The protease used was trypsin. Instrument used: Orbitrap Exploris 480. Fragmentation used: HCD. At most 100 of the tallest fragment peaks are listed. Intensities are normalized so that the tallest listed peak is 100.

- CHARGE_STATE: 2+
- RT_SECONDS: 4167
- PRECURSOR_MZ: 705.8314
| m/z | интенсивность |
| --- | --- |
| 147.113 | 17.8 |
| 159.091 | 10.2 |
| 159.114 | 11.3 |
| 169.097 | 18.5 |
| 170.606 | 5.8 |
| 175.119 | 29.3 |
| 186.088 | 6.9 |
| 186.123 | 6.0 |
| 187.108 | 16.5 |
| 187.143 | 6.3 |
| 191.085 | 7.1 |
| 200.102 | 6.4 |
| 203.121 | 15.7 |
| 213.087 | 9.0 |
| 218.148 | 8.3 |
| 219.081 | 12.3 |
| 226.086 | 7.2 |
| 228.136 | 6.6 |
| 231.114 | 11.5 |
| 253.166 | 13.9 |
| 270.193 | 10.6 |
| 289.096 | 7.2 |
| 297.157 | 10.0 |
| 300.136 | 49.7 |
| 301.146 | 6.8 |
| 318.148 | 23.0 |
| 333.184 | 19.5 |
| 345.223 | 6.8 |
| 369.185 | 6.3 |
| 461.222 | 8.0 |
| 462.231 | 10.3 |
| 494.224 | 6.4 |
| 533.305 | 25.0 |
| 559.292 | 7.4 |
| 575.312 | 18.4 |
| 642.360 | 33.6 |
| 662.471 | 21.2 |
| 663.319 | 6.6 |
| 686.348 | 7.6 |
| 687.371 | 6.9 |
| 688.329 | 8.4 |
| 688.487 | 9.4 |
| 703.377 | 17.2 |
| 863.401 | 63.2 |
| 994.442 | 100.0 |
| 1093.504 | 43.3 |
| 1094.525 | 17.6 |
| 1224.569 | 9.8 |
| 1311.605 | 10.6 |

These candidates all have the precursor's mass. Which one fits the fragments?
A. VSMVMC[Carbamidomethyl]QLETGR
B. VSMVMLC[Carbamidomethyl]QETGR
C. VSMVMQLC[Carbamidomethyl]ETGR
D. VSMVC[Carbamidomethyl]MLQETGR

(A)

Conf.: 99%
Marked peaks: y1 (175.119), y3 (333.184), y4 (462.231), y5 (575.312), y6 (703.377), y7 (863.401), y8 (994.442), y9 (1093.504), y10 (1224.569), y11 (1311.605), b2 (187.108), b3 (318.148), y6-NH3 (686.348), b2-H2O (169.097), b3-H2O (300.136), a2 (159.114), internal SM-CO (191.085), internal MV-CO (203.121), internal SM (219.081), internal MV (231.114), internal C[Carbamidomethyl]Q (289.096)